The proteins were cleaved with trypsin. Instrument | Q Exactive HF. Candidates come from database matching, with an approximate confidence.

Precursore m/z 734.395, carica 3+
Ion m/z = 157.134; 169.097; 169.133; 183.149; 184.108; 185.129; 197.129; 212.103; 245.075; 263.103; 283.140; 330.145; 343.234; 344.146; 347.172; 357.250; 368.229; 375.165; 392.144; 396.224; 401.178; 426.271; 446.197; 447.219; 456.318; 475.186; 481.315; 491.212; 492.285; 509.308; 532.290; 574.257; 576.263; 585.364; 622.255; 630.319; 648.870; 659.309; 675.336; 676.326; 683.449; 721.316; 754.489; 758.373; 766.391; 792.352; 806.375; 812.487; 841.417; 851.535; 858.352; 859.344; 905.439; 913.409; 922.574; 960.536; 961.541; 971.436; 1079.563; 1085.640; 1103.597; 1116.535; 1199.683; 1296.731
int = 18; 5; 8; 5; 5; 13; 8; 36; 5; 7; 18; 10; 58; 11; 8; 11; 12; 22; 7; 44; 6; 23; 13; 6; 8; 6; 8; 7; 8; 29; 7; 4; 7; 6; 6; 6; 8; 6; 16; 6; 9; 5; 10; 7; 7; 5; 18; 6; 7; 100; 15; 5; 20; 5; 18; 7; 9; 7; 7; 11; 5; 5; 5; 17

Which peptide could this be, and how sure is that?
1. ALFDEVMVPNYAPANIIPVK (high, 99%)

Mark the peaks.
y3+ +PVK = 343.23 | y4+ +I = 456.32 | y6+ +NI = 683.45 | y7+ +A = 754.49 | y8+ +P = 851.54 | y8++ = 426.27 | y9+ +A = 922.57 | y10+ +Y = 1085.64 | y11+ +N = 1199.68 | y12+ +P = 1296.73 | y12++ = 648.87 | b2+ +AL = 185.13 | b4+ +FD = 447.22 | b5+ +E = 576.26 | b6+ +V = 675.34 | b7+ +M = 806.38 | b8+ +V = 905.44 | b10+ +PN = 1116.54 | a2+ = 157.13 | int(AP) = 169.10 | int(VP-CO) = 169.13 | int(PN-CO) = 184.11 | int(VP) = 197.13 | int(PN) = 212.10 | int(DE) = 245.08 | int(FD) = 263.10 | int(PAN) = 283.14 | int(DEV) = 344.15 | int(PNY) = 375.17 | int(FDE) = 392.14 | int(PANI) = 396.22 | int(DEVM) = 475.19 | int(FDEV) = 491.21 | int(PANII) = 509.31